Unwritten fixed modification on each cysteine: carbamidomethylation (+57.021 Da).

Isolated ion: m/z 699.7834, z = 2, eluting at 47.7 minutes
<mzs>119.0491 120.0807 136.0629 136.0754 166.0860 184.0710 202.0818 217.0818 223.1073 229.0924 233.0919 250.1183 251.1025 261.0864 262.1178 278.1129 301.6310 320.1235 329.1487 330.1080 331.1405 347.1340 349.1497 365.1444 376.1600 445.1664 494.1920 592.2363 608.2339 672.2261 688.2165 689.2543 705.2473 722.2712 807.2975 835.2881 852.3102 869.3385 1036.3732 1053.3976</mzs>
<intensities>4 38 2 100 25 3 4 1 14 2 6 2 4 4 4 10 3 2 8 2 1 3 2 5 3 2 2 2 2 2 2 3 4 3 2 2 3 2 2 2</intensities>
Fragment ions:
* 136.0754 = Y immonium
* 120.0807 = F immonium
* 166.0860 = y(1)
* 223.1073 = SY-CO internal
* 278.1129 = b(2)
* 329.1487 = y(2)
* 233.0919 = SY-H2O internal
* 365.1444 = b(3)
* 251.1025 = SY internal
* 261.0864 = b(2)-NH3
* 262.1178 = NF internal
* 705.2473 = b(6)-NH3
* 202.0818 = NS internal
* 722.2712 = b(6)
* 376.1600 = NNF internal
* 347.1340 = b(3)-H2O
* 184.0710 = NS-H2O internal
* 852.3102 = b(7)-NH3
* 869.3385 = b(7)
* 445.1664 = NSEN internal
* 229.0924 = NN internal
* 250.1183 = a(2)
* 349.1497 = FNS internal
* 608.2339 = b(5)
* 1053.3976 = b(9)-NH3
* 494.1920 = b(4)
* 217.0818 = SE internal
* 331.1405 = FNS-H2O internal
Match: YNSENNFNSYF (99%)
Formula: C63H79N15O22
Theoretical neutral mass: 1397.5524 Da
Mass error: -0.1 ppm
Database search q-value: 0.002
Source protein: Fetuin-B (fetub.L, A0A1L8GA27)
Protein's organism: Xenopus laevis
Measured neutral mass: 1397.552 Da
Termini: one end was not made by the enzyme

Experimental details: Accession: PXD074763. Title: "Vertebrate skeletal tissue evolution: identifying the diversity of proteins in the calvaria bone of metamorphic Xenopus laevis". Sample from Xenopus laevis. The enzyme used for digestion was trypsin. Tandem mass spectra were obtained on Q Exactive HF-X by means of HCD fragmentation.